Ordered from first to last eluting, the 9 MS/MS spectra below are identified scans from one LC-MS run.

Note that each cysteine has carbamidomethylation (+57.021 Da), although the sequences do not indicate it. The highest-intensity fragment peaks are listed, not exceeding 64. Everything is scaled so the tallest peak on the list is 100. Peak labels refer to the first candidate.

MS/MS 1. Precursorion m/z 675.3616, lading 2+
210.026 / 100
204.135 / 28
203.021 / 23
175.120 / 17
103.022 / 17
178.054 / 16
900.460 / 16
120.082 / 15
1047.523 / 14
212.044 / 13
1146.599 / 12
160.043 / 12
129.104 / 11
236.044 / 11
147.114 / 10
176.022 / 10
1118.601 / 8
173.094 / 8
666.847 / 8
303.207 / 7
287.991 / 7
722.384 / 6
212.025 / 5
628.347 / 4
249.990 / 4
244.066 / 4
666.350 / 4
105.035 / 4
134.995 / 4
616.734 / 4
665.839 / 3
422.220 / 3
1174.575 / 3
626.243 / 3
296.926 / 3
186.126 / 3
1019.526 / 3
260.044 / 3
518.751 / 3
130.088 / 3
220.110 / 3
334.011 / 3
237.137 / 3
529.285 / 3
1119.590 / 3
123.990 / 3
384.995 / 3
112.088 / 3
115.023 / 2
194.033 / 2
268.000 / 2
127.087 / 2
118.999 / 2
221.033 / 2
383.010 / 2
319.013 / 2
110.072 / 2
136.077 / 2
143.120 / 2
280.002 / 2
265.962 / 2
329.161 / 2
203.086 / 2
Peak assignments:
147.114	y1 +K
204.135	y2 +G
303.207	y3 +V
722.384	y8
329.161	b3 +RGD
529.285	b5 +TV
628.347	b6 +V
422.220	b9 2+ +TGG
900.460	b10 +G
1047.523	b11 +F
1146.599	b12 +V
129.104	y1-H2O
130.088	y1-NH3
186.126	y2-H2O
1118.601	y12-H2O
1119.590	y12-NH3
666.350	precursor-H2O 2+
666.847	precursor-NH3 2+
112.088	immonium R-NH3
120.082	immonium F
Match: RGDTVVTGGGFVGK
Chance of being right: 0.99
Could also be: none in contention
Precursor mass error: -0.9 ppm; Precursor neutral mass: 1348.709 Da

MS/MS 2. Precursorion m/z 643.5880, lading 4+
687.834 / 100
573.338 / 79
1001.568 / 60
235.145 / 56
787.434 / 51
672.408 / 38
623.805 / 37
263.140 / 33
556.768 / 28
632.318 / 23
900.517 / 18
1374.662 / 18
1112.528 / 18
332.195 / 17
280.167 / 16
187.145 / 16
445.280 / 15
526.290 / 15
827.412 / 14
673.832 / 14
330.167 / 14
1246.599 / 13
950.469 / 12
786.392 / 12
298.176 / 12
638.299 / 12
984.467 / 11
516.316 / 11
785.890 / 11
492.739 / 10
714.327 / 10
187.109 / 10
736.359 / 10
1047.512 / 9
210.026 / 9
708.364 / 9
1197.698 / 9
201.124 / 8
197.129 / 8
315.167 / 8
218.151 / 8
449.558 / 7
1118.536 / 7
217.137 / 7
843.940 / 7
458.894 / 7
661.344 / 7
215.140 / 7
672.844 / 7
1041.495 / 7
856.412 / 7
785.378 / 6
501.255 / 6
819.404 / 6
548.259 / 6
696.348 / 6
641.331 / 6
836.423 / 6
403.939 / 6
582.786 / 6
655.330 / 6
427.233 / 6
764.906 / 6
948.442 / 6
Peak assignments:
218.151	y2 +AK
332.195	y3 +N
445.280	y4 +L
516.316	y5 +A
573.338	y6 +G
672.408	y7 +V
787.434	y8 +D
900.517	y9 +L
1001.568	y10 +T
1197.698	y12 +PV
263.140	b2 +VY
714.327	b7
948.442	b9 +PH
1047.512	b10 +V
1118.536	b11 +A
1246.599	b12 +Q
623.805	b12 2+
1374.662	b13 +Q
687.834	b13 2+
458.894	b13 3+
736.359	b14 2+ +P
785.890	b15 2+ +V
836.423	b16 2+ +T
950.469	b18 2+ +LD
201.124	y2-NH3
315.167	y3-NH3
827.412	b16-H2O 2+
235.145	a2
187.145	int. TL-CO
197.129	int. PV
215.140	int. TL
280.167	int. PVT-H2O
298.176	int. PVT
330.167	int. TLD
427.233	int. VAQQ
526.290	int. PVTLD
661.344	int. PHVAQQ
786.392	b15 2+ iso1
Match: VYAGADHPHVAQQPVTLDVGALNAK
Chance of being right: 0.99
Could also be: none in contention
Precursor mass error: -0.5 ppm; Precursor neutral mass: 2570.323 Da

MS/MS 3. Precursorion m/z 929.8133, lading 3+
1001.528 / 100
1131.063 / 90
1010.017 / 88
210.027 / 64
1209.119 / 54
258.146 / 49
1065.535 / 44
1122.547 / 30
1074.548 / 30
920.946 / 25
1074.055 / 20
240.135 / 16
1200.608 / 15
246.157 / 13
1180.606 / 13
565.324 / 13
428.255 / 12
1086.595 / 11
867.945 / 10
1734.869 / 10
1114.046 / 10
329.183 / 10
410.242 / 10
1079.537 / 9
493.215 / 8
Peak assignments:
246.157	y2 +AR
1001.528	y9
565.324	y10 2+ +K
1734.869	y15
867.945	y15 2+
1010.017	y19 2+
1074.055	y20 2+ +Q
1131.063	y21 2+ +N
1180.606	y22 2+ +V
1209.119	y23 2+ +G
258.146	b3 +AVS
428.255	b5 +LG
1065.535	y20-NH3 2+
1122.547	y21-NH3 2+
1200.608	y23-NH3 2+
240.135	b3-H2O
410.242	b5-H2O
1074.548	y20 2+ iso1
Match: AVSLGVNQGGGINFTNEKPDTVITEAR
Chance of being right: 0.90
Could also be: none in contention
Precursor mass error: -0.7 ppm; Precursor neutral mass: 2786.418 Da

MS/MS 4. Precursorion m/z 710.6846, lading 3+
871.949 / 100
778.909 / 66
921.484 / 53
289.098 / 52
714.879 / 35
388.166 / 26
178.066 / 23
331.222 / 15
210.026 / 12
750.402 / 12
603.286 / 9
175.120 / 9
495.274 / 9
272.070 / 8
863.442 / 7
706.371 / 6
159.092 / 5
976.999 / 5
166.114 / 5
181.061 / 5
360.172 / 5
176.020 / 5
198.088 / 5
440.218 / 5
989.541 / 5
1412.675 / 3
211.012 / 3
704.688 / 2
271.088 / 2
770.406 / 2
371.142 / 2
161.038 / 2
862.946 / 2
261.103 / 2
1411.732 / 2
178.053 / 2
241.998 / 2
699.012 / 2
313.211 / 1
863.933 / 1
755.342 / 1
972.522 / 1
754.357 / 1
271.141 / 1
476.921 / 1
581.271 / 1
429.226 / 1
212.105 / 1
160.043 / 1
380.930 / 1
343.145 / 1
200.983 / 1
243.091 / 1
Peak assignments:
175.120	y1 +R
331.222	y2 +R
166.114	y2 2+
989.541	y8
495.274	y8 2+
714.879	y12 2+
750.402	y13 2+ +A
778.909	y14 2+ +G
871.949	y15 2+ +W
921.484	y16 2+ +V
289.098	b2 +CQ
388.166	b3 +V
313.211	y2-H2O
429.226	y3-NH3
972.522	y8-NH3
1411.732	y12-NH3
706.371	y12-NH3 2+
862.946	y15-H2O 2+
863.442	y15-NH3 2+
976.999	y17-NH3 2+
271.088	b2-H2O
272.070	b2-NH3
371.142	b3-NH3
261.103	a2
360.172	a3
704.688	precursor-H2O 3+
212.105	int. PN
440.218	int. PNLD
159.092	immonium W
Match: CQVWGAPNLDTTELVDRR
Chance of being right: 0.90
Could also be: none in contention
Precursor mass error: -0.2 ppm; Precursor neutral mass: 2129.032 Da

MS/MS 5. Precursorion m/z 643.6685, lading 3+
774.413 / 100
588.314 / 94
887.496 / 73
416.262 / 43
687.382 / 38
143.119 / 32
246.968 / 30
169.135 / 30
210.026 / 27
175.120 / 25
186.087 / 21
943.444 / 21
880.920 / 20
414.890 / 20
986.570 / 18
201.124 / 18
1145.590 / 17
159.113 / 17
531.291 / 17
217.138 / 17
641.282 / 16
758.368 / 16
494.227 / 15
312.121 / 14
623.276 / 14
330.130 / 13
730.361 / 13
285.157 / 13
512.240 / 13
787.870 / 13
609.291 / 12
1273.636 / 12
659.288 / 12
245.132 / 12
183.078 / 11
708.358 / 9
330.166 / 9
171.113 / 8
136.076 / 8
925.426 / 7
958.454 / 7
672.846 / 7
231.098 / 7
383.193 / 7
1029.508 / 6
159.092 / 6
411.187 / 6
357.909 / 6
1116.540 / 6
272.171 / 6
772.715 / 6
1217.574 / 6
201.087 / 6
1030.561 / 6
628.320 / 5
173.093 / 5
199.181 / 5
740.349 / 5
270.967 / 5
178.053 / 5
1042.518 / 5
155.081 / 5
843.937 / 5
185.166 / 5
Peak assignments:
175.120	y1 +R
416.262	y4 +GIA
531.291	y5 +D
588.314	y6 +G
687.382	y7 +V
774.413	y8 +S
887.496	y9 +L
986.570	y10 +V
201.087	b2 +EA
330.130	b3 +E
659.288	b6 +VTE
758.368	b7 +V
943.444	b9 +GQ
1042.518	b10 +V
183.078	b2-H2O
312.121	b3-H2O
411.187	b4-H2O
512.240	b5-H2O
641.282	b6-H2O
740.349	b7-H2O
925.426	b9-H2O
173.093	a2
730.361	a7
143.119	int. GI-CO
171.113	int. GI
186.087	int. GQ
201.124	int. VT
231.098	int. TE
285.157	int. VGQ
330.166	int. EVT
Match: EAEVTEVGQVLSVGDGIAR
Chance of being right: 0.99
Could also be: none in contention
Precursor mass error: -0.7 ppm; Precursor neutral mass: 1927.984 Da

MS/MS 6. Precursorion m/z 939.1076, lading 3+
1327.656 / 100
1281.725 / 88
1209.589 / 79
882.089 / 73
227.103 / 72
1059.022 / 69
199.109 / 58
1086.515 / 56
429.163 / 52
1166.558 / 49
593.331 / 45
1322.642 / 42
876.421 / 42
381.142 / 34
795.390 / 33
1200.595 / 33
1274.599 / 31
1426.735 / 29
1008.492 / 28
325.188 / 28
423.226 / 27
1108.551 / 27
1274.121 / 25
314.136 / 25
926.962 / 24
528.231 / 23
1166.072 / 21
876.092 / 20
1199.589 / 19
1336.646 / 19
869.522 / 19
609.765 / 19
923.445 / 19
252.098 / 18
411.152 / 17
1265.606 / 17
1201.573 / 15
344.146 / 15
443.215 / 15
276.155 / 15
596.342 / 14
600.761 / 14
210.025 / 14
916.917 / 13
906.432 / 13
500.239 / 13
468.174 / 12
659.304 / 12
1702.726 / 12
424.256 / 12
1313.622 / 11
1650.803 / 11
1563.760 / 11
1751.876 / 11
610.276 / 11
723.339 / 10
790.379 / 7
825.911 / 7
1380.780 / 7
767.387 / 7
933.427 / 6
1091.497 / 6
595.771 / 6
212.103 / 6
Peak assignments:
276.155	y2 +EK
423.226	y3 +F
593.331	y5 +GL
795.390	y7 +SD
923.445	y8 +Q
1086.515	y9 +Y
1199.589	y10 +L
1327.656	y12 +GA
1426.735	y13 +V
1563.760	y14 +H
1650.803	y15 +S
825.911	y15 2+
1751.876	y16 +T
876.421	y16 2+
926.962	y17 2+ +T
1008.492	y18 2+ +Y
1059.022	y19 2+ +T
1108.551	y20 2+ +V
1166.072	y21 2+ +D
1209.589	y22 2+ +S
1274.121	y23 2+ +E
1322.642	y24 2+ +P
882.089	y24 3+
906.432	y8-NH3
1200.595	y22-H2O 2+
1265.606	y23-NH3 2+
1313.622	y24-H2O 2+
252.098	b3-NH3
381.142	b4-NH3
468.174	b5-NH3
933.427	precursor-NH3 3+
199.109	int. PE-CO
212.103	int. NP
227.103	int. PE
314.136	int. PES
429.163	int. PESD
528.231	int. PESDV
Match: GNPESDVTYTTSHVGALYQSDGLFEK
Chance of being right: 0.99
Could also be: none in contention
Precursor mass error: +0.9 ppm; Precursor neutral mass: 2814.301 Da

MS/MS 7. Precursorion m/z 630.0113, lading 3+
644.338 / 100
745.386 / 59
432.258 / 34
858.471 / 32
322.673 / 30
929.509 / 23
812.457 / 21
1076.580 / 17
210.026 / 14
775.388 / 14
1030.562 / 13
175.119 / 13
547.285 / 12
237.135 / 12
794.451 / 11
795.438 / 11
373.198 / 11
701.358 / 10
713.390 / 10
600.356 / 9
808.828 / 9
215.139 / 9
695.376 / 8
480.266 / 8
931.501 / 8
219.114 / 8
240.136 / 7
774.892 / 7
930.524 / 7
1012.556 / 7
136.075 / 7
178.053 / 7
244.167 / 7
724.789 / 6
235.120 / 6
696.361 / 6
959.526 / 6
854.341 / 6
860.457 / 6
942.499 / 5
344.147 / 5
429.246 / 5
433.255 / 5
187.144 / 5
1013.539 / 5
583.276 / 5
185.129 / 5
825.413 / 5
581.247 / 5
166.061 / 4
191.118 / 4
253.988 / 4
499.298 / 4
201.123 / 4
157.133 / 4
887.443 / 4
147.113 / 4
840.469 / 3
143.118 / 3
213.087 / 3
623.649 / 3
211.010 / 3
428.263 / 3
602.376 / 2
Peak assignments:
175.119	y1 +R
432.258	y4 +ASV
547.285	y5 +D
644.338	y6 +P
322.673	y6 2+
745.386	y7 +T
373.198	y7 2+
858.471	y8 +I
929.509	y9 +A
1076.580	y10 +F
713.390	b6
812.457	b7 +V
959.526	b8 +F
480.266	b8 2+
1030.562	b9 +A
840.469	y8-H2O
240.136	b2-NH3
583.276	b5-NH3
695.376	b6-H2O
696.361	b6-NH3
794.451	b7-H2O
942.499	b8-NH3
1012.556	b9-H2O
1013.539	b9-NH3
157.133	int. AI-CO
185.129	int. AI
187.144	int. IT-CO
191.118	int. FA-CO
213.087	int. PD
215.139	int. IT
219.114	int. FA
344.147	int. IDD
Match: QKIDDLVFAITPDASVR
Chance of being right: 0.99
Could also be: none in contention
Precursor mass error: +1.0 ppm; Precursor neutral mass: 1887.012 Da

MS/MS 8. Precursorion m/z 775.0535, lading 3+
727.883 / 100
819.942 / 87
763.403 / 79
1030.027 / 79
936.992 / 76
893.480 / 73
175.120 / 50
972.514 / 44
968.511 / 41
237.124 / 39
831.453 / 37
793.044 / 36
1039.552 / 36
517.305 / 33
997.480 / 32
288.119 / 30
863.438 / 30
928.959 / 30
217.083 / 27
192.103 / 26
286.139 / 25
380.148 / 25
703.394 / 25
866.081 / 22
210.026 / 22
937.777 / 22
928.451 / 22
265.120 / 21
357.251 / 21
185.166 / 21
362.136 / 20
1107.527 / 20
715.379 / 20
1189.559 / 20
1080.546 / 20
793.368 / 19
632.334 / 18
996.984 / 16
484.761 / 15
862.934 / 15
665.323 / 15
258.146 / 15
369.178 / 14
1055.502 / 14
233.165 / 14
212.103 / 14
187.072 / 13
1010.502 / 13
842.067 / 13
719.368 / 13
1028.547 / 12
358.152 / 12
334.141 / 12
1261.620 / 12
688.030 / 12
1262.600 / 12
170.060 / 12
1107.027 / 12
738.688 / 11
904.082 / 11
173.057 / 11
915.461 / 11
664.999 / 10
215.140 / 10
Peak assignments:
175.120	y1 +R
517.305	y3 +WR
632.334	y4 +D
727.883	y12 2+
763.403	y13 2+ +A
819.942	y14 2+ +L
893.480	y15 2+ +F
936.992	y16 2+ +S
972.514	y17 2+ +A
1030.027	y18 2+ +D
1080.546	y19 2+ +T
265.120	b2 +YT
380.148	b3 +D
719.368	y12-NH3 2+
362.136	b3-H2O
237.124	a2
187.072	int. DA
212.103	int. PN
217.083	int. TD
288.119	int. TDA
Match: YTDASFLAPNLQAALDDWRR
Chance of being right: 0.99
Could also be: none in contention
Precursor mass error: -0.3 ppm; Precursor neutral mass: 2322.139 Da

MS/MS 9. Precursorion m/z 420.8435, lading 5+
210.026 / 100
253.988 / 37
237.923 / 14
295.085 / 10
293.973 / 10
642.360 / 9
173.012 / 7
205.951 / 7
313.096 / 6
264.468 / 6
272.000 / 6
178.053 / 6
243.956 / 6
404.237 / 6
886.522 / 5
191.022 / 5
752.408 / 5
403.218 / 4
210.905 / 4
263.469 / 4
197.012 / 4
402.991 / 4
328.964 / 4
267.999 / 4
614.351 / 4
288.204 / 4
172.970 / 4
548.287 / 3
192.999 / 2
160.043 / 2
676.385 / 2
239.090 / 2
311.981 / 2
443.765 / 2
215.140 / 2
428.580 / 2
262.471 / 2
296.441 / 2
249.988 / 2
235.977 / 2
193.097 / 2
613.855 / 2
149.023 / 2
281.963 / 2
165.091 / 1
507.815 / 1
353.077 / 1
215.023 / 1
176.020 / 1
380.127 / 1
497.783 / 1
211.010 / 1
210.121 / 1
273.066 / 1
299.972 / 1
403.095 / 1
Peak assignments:
288.204	y2 +IR
548.287	y4 +ME
676.385	y5 +K
886.522	y7 +PL
443.765	y7 2+
507.815	y8 2+ +K
613.855	y10 2+ +PD
642.360	y11 2+ +G
428.580	y11 3+
752.408	y13 2+ +GY
Match: ILKELGYGPDKPLKMEIR
Chance of being right: 0.90
Could also be: none in contention
Precursor mass error: -0.1 ppm; Precursor neutral mass: 2099.181 Da

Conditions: The digesting enzyme was trypsin. The spectra were recorded on Q Exactive.